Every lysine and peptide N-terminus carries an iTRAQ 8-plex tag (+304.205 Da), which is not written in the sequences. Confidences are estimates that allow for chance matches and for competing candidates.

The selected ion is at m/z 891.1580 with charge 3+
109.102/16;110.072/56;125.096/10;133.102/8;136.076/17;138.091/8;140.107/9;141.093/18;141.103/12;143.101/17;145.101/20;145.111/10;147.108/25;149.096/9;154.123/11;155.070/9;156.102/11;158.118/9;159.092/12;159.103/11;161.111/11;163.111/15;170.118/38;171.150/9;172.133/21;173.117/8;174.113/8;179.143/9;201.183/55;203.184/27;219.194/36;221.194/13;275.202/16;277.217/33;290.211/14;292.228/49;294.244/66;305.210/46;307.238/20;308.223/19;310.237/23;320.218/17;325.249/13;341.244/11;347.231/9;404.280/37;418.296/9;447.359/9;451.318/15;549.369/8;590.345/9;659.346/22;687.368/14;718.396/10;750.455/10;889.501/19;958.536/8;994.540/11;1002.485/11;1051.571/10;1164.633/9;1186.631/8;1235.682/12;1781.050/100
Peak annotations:
- y10, 1051.571
- y11, 1164.633
- y12, 1235.682
- W immonium, 159.092
- intact tag, 305.210
Top candidate: ASM[Oxidation]AAVLTWALALLSAFSATQAR via the M+1 peak 55%; else something unlisted 45%
Observed mass: 2670.452 Da (M+1 peak)

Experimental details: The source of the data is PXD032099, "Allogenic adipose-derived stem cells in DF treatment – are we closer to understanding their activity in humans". The sample is from Homo sapiens. Experimental condition: material: wound scraping; clinical group: neuropathic diabetic foot ulcer. Peptides were generated by digestion with trypsin. Data acquired on Q Exactive. These are deconvoluted peaks, so an ion of higher charge, the precursor included, can appear at its 1+ m/z.